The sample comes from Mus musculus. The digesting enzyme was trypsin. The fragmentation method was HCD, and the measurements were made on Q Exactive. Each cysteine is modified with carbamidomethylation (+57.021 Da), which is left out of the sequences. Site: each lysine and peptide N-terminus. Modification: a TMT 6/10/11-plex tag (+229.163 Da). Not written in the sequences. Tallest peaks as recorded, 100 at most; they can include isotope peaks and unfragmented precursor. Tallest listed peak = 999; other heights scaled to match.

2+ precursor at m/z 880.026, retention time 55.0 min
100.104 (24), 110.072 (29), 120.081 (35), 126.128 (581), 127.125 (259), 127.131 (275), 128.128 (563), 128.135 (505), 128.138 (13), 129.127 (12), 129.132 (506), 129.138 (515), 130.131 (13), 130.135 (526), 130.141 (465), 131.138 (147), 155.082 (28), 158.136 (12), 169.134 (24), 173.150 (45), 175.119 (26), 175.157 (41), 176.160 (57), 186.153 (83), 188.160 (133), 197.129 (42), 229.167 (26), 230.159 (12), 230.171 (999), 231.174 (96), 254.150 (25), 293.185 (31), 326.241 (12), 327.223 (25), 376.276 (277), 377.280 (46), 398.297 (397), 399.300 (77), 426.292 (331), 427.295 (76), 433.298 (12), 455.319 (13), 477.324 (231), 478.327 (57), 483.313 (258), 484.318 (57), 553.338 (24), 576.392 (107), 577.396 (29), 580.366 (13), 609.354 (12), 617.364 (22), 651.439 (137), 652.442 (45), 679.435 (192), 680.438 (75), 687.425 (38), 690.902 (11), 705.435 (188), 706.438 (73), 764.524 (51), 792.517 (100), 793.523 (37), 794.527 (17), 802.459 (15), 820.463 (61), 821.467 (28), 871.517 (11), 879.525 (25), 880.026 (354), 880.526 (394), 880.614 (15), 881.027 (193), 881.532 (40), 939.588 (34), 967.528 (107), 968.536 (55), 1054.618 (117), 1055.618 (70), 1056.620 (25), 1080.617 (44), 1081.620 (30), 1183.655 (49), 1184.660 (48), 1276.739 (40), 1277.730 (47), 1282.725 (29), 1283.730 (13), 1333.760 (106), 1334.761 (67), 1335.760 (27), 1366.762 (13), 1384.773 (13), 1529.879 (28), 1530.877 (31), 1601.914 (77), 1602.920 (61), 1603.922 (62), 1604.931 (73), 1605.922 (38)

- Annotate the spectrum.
  120.081 (imm(F)); 126.128 (reporter ion); 127.125 (reporter ion); 127.131 (reporter ion); 128.128 (reporter ion); 128.135 (reporter ion); 128.138 (reporter ion); 129.127 (reporter ion); 129.132 (reporter ion); 129.138 (reporter ion); 130.131 (reporter ion); 130.135 (reporter ion); 130.141 (reporter ion); 131.138 (reporter ion); 155.082 (int GP); 169.134 (int PV-CO); 197.129 (int PV); 230.171 (intact tag); 231.174 (intact tag isotope); 254.150 (int VGP); 327.223 (b(1)); 376.276 (y(1)); 377.280 (y(1) isotope); 398.297 (a(2)); 399.300 (a(2) isotope); 426.292 (b(2)); 427.295 (b(2) isotope); 455.319 (a(3)); 477.324 (y(2)); 478.327 (y(2) isotope); 483.313 (b(3)); 484.318 (b(3) isotope); 576.392 (y(3)); 577.396 (y(3) isotope); 580.366 (b(4)); 651.439 (a(5)); 652.442 (a(5) isotope); 679.435 (b(5)); 680.438 (b(5) isotope); 687.425 (y(4)-H2O); 705.435 (y(4)); 706.438 (y(4) isotope); 764.524 (a(6)); 792.517 (b(6)); 793.523 (b(6) isotope); 794.527 (b(6) 2nd isotope); 802.459 (y(5)-H2O); 820.463 (y(5)); 821.467 (y(5) isotope); 871.517 (precursor-NH3++); 880.026 (precursor++); 880.526 (precursor++ isotope); 881.027 (precursor++ 2nd isotope); 881.532 (precursor++ 3rd isotope); 939.588 (b(7)); 967.528 (y(6)); 968.536 (y(6) isotope); 1054.618 (b(8)); 1055.618 (b(8) isotope); 1056.620 (b(8) 2nd isotope); 1080.617 (y(7)); 1081.620 (y(7) isotope); 1183.655 (b(9)); 1184.660 (b(9) isotope); 1276.739 (y(9)); 1282.725 (b(10)); 1283.730 (b(10) isotope); 1333.760 (y(10)); 1334.761 (y(10) isotope); 1335.760 (y(10) 2nd isotope)

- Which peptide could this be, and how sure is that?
  1. PVGPVIFDEVTK (0.99)

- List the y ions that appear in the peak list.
  y1, y2, y3, y4, y5, y6, y7, y9 and y10.

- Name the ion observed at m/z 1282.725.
  That peak, m/z 1282.725, is b(10): the first 10 residues (PVGPVIFDEV), charge 1+.

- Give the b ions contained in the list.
  b1, b2, b3, b4, b5, b6, b7, b8, b9 and b10.